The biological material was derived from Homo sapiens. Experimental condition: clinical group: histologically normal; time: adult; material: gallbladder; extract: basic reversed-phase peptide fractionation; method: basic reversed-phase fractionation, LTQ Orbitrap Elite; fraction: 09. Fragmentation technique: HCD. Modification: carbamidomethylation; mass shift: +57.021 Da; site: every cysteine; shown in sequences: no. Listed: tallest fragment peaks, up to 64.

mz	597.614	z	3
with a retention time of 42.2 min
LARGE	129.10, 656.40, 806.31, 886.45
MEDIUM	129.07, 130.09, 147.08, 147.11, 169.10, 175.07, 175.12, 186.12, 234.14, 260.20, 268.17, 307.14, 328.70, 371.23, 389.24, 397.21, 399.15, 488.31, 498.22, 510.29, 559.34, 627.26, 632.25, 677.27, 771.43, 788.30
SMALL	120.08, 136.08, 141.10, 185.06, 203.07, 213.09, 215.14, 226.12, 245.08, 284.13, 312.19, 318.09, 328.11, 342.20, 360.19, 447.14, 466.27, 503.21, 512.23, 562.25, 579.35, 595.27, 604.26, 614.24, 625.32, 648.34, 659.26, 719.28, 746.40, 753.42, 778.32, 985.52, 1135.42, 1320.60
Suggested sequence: SSGKSDDEVDDPAVELK (prob. 99%)
Mods: none | Elemental formula: C73H119N19O33 | Cleavages seen: 13 of 16 | Species: Homo sapiens | Order not fixed by the main ion series: G3-K4, S5-D6
Fragment ions: 129.10: y1-H2O; 130.09: y1-NH3; 141.10: int PA-CO; 147.08: a2; 147.11: y1; 169.10: int PA; 175.07: b2; 185.06: int SD-H2O; 186.12: int GK; 203.07: int SD; 213.09: int DP; 245.08: int DE; 260.20: y2; 268.17: int PAV; 284.13: int DPA; 318.09: int SDD; 328.11: int DDP; 328.70: y6^2; 342.20: int VEL; 360.19: b4; 371.23: y3-H2O; 389.24: y3; 397.21: int PAVE; 399.15: int DDPA; 447.14: int SDDE; 488.31: y4; 510.29: int PAVEL; 559.34: y5; 562.25: b6; 656.40: y6; 659.26: b7-H2O; 677.27: b7; 753.42: y7-H2O; 771.43: y7; 778.32: a8; 788.30: b8-H2O; 806.31: b8; 886.45: y8; 985.52: y9